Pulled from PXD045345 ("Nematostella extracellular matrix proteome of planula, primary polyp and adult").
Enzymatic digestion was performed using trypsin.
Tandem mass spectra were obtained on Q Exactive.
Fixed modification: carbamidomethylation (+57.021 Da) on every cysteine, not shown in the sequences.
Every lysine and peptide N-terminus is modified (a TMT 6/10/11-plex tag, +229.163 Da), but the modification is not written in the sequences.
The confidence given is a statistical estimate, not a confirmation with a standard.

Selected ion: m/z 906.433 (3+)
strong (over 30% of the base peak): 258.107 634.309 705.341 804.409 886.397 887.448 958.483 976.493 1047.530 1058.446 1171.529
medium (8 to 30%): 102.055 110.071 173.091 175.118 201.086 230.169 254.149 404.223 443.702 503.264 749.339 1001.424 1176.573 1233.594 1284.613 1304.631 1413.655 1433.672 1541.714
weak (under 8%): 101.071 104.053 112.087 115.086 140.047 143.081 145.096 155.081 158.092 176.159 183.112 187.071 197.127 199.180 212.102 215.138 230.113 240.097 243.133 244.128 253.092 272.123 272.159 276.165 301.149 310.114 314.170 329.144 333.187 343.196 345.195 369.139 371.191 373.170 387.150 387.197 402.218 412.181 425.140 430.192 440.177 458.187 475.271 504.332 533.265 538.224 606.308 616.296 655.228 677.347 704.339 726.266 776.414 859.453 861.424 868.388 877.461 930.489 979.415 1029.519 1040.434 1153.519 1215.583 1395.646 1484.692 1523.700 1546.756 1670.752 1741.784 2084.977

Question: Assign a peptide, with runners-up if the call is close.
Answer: DGTMAVTAAEGAEILGDHDTEAGTR
How sure: very high
Close rivals: none

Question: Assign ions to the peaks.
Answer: 102.055 immonium E, 104.053 immonium M, 110.071 immonium H, 112.087 immonium R-NH3, 115.086 int(AA-CO), 143.081 int(AA), 145.096 int(TA-CO), 155.081 int(TA-H2O), 158.092 y1-NH3, 173.091 int(TA), 175.118 y1, 187.071 int(EG), 201.086 int(AE), 212.102 int(AGT-H2O), 215.138 int(EI-CO), 230.113 int(AGT), 230.169 intact tag, 240.097 int(AEG-H2O), 243.133 int(EI), 244.128 int(TAA), 253.092 int(DH), 254.149 int(AVT-H2O), 258.107 int(AEG), 272.123 int(AAE), 272.159 int(AVT), 276.165 y2, 310.114 int(GDH), 314.170 int(AEI), 329.144 int(AAEG), 333.187 y3, 343.196 int(AVTA), 345.195 b1, 371.191 int(GAEI), 373.170 int(TAAE), 387.150 int(EGAE), 387.197 y4-NH3, 402.218 b2, 404.223 y4, 425.140 int(GDHD), 443.702 y8(2+), 475.271 a3, 503.264 b3, 533.265 y5, 606.308 a4, 616.296 b4-H2O, 634.309 b4, 677.347 a5, 705.341 b5, 749.339 y7, 776.414 a6, 804.409 b6, 868.388 y8-H2O, 886.397 y8, 887.448 b7-H2O, 958.483 b8-H2O, 976.493 b8, 1001.424 y9, 1029.519 b9-H2O, 1040.434 y10-H2O, 1047.530 b9, 1058.446 y10, 1153.519 y11-H2O, 1171.529 y11, 1176.573 b10, 1215.583 b11-H2O, 1233.594 b11, 1284.613 y12, 1304.631 b12, 1395.646 y13-H2O, 1413.655 y13, 1433.672 b13, 1484.692 y14, 1523.700 y15-H2O, 1541.714 y15, 1546.756 b14, 1670.752 y16, 1741.784 y17

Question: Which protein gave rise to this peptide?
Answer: Uncharacterized protein (NEMVEDRAFT_v1g242530, A7S372), residues 118 to 142.

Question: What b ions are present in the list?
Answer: b1, b2, b3, b4, b5, b6, b8, b9, b10, b11, b12, b13 and b14.